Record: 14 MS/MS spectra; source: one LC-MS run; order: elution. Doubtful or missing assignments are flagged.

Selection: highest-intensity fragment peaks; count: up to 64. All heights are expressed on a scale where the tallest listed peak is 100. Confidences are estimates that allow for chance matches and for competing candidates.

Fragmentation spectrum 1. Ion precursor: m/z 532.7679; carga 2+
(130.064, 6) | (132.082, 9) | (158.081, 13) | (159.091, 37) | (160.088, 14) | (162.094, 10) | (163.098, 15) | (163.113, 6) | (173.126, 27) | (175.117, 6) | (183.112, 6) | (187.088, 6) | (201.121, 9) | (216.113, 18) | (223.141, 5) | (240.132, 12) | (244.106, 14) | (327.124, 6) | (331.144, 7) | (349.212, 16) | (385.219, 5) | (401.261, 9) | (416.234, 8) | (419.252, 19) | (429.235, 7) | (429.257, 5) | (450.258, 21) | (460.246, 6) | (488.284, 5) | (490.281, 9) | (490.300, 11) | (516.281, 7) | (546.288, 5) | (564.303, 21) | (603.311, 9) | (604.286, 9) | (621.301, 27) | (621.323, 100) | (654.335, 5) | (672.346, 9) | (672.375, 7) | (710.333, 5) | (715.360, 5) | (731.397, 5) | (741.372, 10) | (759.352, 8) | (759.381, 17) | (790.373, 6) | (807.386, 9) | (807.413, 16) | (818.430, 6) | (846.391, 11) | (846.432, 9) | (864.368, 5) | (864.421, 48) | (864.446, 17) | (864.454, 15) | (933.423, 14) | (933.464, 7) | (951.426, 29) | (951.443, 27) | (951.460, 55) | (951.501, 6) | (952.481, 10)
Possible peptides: no reliable match

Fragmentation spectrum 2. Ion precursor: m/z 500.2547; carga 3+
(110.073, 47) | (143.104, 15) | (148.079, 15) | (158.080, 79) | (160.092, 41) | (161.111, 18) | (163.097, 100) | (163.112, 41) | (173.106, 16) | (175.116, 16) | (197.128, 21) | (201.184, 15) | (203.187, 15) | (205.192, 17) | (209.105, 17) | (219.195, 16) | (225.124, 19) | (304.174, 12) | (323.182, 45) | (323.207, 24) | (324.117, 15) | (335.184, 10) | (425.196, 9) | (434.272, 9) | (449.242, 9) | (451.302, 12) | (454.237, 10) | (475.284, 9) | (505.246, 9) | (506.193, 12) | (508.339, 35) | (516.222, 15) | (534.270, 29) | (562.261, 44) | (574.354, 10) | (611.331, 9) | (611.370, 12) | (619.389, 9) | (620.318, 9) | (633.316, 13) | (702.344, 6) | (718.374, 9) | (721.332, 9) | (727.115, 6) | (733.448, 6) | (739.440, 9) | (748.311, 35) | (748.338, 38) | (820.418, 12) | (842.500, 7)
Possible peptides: unassigned

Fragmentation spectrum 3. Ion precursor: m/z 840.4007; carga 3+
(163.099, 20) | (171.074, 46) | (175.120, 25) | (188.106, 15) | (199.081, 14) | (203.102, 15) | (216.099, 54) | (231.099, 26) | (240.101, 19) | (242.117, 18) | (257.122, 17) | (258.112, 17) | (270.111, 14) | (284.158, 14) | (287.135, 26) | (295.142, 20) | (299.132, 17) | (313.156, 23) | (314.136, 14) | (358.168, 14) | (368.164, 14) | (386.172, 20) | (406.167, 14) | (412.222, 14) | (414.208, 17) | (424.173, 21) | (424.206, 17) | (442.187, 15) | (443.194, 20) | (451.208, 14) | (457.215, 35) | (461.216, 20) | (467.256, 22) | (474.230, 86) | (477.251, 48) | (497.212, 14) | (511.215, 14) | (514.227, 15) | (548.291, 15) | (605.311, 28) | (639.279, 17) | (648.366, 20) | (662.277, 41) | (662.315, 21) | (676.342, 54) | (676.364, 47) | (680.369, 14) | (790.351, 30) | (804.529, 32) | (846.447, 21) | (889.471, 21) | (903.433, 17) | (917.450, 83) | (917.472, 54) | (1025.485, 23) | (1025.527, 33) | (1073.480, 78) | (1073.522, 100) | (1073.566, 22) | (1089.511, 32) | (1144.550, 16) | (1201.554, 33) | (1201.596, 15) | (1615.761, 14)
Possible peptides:
#1 (+304.21)-SDREYAGLLHHM(+15.99)SLQDGGGR - 0.25
#2 (+304.21)-DFSEAYERYHTERLQDR - 0.05
More than one peptide fits the precursor and some of the fragments.
Ions assigned for the first candidate:
* 175.120 = y1
* 295.142 = y6++
* 443.194 = y5-H2O
* 461.216 = y5
* 662.315 = y12++
* 1073.480 = y10
* 1144.550 = b18++

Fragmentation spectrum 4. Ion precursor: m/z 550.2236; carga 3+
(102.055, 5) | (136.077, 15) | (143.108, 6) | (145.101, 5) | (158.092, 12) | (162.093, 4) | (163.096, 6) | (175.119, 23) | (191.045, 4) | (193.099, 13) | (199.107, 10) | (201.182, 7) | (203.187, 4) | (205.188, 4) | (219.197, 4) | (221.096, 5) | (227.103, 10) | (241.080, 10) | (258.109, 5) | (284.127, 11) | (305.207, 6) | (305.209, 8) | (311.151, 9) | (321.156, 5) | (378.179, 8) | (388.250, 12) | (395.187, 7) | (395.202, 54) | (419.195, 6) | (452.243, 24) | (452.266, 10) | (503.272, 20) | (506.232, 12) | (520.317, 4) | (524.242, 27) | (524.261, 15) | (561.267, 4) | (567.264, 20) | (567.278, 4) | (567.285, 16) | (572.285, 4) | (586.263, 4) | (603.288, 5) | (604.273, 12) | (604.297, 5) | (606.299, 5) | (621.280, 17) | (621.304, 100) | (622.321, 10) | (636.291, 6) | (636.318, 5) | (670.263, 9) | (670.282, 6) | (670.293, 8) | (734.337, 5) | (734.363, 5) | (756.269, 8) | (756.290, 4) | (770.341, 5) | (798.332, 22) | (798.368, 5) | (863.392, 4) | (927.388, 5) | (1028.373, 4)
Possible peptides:
#1 (+304.21)-M(+15.99)C(+57.02)GEC(+57.02)EAC(+57.02)RR - 0.25
Ions assigned:
* 102.055 = imm. E
* 158.092 = y1-NH3
* 175.119 = y1
* 452.243 = b1
* 798.332 = b4

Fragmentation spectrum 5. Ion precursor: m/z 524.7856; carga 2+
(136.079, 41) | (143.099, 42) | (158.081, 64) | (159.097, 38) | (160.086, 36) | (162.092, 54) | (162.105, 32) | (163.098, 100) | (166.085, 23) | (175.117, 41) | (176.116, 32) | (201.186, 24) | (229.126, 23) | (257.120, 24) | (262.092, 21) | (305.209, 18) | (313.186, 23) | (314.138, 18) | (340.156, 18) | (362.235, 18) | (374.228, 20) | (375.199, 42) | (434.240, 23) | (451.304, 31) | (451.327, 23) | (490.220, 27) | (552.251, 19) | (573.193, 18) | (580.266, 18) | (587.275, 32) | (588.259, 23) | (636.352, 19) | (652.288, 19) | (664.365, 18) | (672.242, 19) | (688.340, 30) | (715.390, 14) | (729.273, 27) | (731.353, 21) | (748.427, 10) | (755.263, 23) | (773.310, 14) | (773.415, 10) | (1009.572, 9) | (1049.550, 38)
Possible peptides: no confident match

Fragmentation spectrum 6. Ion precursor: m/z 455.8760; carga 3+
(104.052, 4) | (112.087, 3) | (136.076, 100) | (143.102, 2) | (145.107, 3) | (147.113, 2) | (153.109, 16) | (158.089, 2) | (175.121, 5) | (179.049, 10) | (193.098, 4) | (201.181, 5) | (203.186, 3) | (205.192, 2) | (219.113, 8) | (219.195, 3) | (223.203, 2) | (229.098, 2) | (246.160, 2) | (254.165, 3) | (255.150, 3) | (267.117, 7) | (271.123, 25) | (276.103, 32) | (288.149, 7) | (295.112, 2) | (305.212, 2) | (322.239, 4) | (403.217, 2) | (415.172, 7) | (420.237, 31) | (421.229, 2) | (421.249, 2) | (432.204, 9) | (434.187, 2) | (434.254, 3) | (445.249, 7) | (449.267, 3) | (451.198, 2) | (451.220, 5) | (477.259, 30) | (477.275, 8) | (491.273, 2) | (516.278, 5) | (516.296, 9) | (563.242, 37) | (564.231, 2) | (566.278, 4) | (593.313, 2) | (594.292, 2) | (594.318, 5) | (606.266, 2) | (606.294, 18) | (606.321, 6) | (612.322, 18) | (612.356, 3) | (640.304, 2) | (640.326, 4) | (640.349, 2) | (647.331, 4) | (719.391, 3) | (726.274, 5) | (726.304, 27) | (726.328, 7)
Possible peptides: no peptide assigned

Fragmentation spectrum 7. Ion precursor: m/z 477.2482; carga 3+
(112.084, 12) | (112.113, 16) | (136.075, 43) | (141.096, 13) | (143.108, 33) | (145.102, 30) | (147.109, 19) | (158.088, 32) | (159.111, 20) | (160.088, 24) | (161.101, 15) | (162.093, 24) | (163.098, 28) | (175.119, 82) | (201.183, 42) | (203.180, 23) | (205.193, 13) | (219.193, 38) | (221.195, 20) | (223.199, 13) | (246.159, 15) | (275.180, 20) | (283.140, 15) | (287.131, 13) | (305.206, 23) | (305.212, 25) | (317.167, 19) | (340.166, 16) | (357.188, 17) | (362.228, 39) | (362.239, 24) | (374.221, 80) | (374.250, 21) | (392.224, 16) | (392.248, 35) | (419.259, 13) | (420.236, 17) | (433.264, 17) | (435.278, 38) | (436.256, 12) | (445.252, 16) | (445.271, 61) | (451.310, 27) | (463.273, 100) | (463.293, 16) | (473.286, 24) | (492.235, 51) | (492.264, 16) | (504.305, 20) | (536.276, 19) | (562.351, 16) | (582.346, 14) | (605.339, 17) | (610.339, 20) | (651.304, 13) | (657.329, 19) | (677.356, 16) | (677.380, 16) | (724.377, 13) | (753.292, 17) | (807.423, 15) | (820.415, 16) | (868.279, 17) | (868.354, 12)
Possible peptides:
#1 (+304.21)-SAFNTISTER - 0.45
Ions assigned:
* 158.088 = y1-NH3
* 175.119 = y1
* 287.131 = y2-NH3
* 305.212 = cleaved tag
* 392.248 = b1
* 435.278 = a2
* 445.271 = b2-H2O
* 463.273 = b2
* 492.235 = y4
* 582.346 = a3
* 610.339 = b3
* 724.377 = b4
* 807.423 = b5-H2O
* 820.415 = y7

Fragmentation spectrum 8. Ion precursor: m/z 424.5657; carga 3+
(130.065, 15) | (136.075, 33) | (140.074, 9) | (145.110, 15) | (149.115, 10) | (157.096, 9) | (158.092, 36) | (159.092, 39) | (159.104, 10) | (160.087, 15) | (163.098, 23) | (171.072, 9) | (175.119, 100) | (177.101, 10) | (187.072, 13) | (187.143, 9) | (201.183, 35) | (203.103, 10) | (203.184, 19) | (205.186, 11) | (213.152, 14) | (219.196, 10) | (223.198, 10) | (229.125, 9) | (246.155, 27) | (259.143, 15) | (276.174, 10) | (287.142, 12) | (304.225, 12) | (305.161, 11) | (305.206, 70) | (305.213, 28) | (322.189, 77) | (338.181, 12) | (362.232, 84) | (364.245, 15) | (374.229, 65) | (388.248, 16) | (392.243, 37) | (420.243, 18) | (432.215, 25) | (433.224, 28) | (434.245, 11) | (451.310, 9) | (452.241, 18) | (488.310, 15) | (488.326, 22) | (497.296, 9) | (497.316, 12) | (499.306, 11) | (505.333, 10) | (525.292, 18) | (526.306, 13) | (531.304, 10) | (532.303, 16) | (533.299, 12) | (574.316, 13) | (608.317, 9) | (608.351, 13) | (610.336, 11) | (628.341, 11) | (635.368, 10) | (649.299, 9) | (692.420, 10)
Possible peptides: unassigned

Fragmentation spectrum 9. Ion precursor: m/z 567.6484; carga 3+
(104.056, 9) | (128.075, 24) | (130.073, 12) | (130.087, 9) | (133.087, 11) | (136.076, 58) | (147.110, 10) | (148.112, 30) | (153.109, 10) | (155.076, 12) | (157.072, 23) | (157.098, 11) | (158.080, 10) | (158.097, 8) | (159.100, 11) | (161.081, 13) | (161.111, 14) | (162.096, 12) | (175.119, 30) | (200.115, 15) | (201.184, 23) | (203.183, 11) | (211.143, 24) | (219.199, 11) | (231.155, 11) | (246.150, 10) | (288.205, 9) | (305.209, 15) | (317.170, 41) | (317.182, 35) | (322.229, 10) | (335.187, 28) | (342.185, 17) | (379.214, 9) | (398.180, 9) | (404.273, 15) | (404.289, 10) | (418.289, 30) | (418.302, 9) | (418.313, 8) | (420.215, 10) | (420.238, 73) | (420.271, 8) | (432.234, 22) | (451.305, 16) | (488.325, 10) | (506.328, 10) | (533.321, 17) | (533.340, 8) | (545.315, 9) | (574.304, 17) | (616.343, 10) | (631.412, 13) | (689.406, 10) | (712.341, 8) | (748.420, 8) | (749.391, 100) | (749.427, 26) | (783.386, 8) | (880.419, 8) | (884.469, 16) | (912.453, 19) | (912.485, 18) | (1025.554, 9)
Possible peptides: no peptide assigned

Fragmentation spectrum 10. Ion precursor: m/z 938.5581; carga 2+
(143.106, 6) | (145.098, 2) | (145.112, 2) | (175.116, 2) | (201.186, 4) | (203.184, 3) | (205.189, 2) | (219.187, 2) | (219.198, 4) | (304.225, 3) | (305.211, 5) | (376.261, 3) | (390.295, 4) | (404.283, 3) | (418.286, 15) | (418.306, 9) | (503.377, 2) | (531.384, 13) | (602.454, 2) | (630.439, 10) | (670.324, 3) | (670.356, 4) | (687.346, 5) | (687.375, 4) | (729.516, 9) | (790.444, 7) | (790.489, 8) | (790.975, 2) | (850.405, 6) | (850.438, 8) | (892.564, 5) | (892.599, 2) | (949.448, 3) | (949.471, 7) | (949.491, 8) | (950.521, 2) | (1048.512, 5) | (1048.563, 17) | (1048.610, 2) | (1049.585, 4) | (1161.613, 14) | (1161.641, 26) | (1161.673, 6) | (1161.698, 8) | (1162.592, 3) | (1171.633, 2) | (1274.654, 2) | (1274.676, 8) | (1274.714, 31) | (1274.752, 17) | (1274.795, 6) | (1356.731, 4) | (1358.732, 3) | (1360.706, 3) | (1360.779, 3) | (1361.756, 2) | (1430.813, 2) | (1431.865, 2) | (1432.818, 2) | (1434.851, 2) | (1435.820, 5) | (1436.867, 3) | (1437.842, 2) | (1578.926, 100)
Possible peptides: unidentified

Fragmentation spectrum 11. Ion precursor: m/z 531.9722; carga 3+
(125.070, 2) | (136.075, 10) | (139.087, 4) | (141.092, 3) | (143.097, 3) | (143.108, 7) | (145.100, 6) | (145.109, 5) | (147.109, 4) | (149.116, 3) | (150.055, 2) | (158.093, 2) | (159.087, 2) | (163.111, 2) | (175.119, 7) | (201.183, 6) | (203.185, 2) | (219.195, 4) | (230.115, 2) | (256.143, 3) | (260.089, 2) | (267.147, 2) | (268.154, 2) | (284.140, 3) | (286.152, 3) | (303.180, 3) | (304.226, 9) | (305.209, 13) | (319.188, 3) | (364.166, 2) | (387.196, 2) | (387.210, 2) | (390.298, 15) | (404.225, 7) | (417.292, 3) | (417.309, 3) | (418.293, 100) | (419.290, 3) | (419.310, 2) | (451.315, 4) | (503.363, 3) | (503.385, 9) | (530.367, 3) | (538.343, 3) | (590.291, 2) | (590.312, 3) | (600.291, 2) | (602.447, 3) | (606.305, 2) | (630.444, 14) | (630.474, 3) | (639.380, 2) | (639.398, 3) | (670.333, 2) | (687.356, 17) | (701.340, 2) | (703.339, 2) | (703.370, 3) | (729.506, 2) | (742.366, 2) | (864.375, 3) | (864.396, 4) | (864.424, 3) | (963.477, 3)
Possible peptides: none found

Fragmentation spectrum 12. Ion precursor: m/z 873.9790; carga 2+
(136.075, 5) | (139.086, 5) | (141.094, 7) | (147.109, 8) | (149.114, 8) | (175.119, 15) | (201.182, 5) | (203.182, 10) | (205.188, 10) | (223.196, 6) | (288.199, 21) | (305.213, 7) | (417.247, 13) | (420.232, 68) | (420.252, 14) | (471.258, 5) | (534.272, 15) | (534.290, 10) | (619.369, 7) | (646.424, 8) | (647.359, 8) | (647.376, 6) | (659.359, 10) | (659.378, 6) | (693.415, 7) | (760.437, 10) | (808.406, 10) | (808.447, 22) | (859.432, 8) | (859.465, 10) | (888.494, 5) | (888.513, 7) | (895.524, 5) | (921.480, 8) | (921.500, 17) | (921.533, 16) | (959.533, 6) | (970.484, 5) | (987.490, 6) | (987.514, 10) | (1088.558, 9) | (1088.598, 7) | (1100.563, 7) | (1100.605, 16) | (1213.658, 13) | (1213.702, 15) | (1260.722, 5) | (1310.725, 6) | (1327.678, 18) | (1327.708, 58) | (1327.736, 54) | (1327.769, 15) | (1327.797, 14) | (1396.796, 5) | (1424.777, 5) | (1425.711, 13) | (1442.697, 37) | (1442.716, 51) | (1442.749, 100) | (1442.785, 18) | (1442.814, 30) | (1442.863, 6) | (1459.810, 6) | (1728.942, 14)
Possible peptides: not identified

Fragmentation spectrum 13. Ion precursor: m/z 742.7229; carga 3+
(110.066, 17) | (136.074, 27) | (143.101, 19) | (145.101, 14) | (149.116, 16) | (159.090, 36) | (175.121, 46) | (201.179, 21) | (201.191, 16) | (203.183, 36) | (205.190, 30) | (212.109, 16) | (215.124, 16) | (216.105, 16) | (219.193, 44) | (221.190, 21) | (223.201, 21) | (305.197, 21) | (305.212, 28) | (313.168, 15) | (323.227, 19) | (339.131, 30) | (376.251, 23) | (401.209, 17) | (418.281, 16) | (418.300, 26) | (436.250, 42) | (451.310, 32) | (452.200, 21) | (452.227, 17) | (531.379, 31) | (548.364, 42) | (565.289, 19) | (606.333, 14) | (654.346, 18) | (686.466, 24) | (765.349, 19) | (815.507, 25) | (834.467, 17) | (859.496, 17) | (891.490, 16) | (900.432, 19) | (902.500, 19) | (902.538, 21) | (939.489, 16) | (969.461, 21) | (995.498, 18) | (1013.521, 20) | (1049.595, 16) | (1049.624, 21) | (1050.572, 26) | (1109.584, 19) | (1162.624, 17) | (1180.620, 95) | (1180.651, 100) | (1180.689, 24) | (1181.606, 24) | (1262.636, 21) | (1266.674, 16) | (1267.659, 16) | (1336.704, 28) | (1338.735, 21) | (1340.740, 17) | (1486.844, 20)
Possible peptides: not identified

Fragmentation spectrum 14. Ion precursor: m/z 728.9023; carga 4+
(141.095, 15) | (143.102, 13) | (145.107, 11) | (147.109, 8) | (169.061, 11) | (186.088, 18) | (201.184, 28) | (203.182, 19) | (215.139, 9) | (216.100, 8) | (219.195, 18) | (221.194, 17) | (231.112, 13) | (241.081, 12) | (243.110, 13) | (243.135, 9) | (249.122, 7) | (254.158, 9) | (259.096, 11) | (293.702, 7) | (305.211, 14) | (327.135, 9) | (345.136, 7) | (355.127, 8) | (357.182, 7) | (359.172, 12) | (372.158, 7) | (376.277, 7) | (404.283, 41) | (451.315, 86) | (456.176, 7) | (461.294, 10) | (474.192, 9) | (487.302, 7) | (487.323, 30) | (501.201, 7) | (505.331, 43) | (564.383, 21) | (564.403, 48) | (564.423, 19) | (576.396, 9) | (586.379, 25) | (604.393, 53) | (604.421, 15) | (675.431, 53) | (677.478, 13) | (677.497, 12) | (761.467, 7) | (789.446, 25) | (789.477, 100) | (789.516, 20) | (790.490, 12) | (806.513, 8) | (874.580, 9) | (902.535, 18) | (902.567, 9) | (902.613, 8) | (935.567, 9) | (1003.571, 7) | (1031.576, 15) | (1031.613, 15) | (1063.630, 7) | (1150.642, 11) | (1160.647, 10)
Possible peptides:
#1 (+304.21)-VTGLM(+15.99)IFILMGSSVFMTSILK(+304.21) - 0.40
#2 (+304.21)-VTGLMIFILMGSSVFM(+15.99)TSILK(+304.21) - 0.20
#3 (+304.21)-VTGLMIFILM(+15.99)GSSVFMTSILK(+304.21) - 0.05
The fragments leave the site open.
Ions assigned for the first candidate:
* 305.211 = cleaved tag
* 404.283 = b1
* 451.315 = y1
* 487.323 = b2-H2O
* 505.331 = b2
* 564.403 = y2
* 675.431 = b4
* 677.478 = y3
* 935.567 = b6

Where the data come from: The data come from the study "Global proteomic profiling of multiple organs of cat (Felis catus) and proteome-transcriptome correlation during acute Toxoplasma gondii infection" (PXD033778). The sample under study is from Felis catus. Experimental condition: time: 7 days post-infection. Digestion of the proteins employed trypsin. Mass spectrometer used: TripleTOF 5600.